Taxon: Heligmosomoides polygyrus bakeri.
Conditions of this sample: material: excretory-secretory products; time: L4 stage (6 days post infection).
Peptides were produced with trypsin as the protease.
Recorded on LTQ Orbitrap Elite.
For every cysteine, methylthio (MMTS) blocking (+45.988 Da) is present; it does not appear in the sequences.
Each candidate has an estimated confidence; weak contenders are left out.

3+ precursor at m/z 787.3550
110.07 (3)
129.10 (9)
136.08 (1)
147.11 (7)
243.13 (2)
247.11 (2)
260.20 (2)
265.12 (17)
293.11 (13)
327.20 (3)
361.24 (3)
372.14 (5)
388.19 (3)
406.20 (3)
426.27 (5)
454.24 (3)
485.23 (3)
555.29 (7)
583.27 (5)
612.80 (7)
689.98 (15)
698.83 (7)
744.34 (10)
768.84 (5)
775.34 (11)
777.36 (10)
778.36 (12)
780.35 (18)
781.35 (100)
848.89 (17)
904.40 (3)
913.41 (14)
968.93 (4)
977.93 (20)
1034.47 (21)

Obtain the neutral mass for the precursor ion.
Evaluating 3 × (m/z − 1.00728) gives 2359.043 Da.

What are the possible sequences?
EYLEEHYGDDTTKDESSTLK
Probability correct: 0.99
Other candidates: -

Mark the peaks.
immonium H = 110.07 | y1-18 = 129.10 | immonium Y = 136.08 | y1 = 147.11 | LE internal = 243.13 | y2 = 260.20 | a2 = 265.12 | b2 = 293.11 | y3 = 361.24 | b3-18 = 388.19 | b3 = 406.20 | y8^2 = 454.24 | y10^2 = 555.29 | y11^2 = 612.80 | y18^3 = 689.98 | y13^2 = 698.83 | y19^3 = 744.34 | y14^2 = 780.35 | precursor-18^3 = 781.35 | y15^2 = 848.89 | y16-18^2 = 904.40 | y16^2 = 913.41 | y17-18^2 = 968.93 | y17^2 = 977.93 | y18^2 = 1034.47